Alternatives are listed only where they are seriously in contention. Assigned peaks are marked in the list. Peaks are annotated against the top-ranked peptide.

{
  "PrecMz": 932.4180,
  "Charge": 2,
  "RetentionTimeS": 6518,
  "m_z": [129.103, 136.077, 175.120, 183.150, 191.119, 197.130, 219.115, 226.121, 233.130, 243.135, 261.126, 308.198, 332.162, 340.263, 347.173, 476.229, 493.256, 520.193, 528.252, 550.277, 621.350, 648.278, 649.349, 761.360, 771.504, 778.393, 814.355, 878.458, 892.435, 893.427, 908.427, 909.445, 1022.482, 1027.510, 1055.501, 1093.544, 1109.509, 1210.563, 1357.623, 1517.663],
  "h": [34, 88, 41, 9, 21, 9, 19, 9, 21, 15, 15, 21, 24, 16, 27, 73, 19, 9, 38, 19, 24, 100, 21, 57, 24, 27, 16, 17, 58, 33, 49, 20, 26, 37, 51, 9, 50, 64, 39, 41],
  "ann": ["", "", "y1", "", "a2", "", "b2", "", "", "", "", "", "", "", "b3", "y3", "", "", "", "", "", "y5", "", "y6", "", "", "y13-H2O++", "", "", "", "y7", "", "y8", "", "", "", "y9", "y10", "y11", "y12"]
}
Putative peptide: FAQC[+57.0215]FTSNFLGDWDR, 0.99
Mods: carbamidomethylation on C4
Chemical formula: C84H114N22O25S
Calculated monoisotopic mass: 1862.8046 Da
Intensity explained: 48%
Backbone bonds with an ion: 11 of 14
Measured neutral mass: 1862.821 Da
Residues whose order the peaks leave open: F1-A2, G11-D12, W13-D14

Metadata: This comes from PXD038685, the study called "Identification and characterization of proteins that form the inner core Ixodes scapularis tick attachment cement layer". Organisms in this study: Ixodes scapularis and Oryctolagus cuniculus. Experimental condition: extract: urea protein extract, trypsin digest. Peptides were generated by digestion with trypsin. Recorded on Q Exactive HF.